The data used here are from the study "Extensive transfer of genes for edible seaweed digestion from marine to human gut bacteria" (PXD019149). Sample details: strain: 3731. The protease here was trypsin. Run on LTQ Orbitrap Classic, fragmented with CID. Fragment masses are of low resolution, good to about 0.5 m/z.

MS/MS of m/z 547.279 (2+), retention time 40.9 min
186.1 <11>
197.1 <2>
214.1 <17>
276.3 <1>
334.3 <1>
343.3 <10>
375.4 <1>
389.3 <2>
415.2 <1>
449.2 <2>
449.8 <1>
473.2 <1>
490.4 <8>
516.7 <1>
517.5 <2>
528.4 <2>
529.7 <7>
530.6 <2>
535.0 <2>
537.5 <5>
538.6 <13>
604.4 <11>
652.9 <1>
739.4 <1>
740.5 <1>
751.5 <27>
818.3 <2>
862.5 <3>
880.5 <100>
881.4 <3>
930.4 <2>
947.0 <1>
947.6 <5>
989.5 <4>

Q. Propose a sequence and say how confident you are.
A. {"NVEFSQLEK": 0.99}

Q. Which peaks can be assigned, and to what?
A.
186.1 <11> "a2"
197.1 <2> "?"
214.1 <17> "b2"
276.3 <1> "?"
334.3 <1> "?"
343.3 <10> "b3"
375.4 <1> "?"
389.3 <2> "?"
415.2 <1> "?"
449.2 <2> "?"
449.8 <1> "?"
473.2 <1> "?"
490.4 <8> "b4"
516.7 <1> "?"
517.5 <2> "?"
528.4 <2> "?"
529.7 <7> "?"
530.6 <2> "?"
535.0 <2> "?"
537.5 <5> "?"
538.6 <13> "p-H2O^2"
604.4 <11> "y5"
652.9 <1> "?"
739.4 <1> "?"
740.5 <1> "?"
751.5 <27> "y6"
818.3 <2> "b7"
862.5 <3> "y7-H2O"
880.5 <100> "y7"
881.4 <3> "y7+i"
930.4 <2> "b8-NH3"
947.0 <1> "?"
947.6 <5> "b8"
989.5 <4> "?"

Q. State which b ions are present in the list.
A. b2, b3, b4, b7 and b8.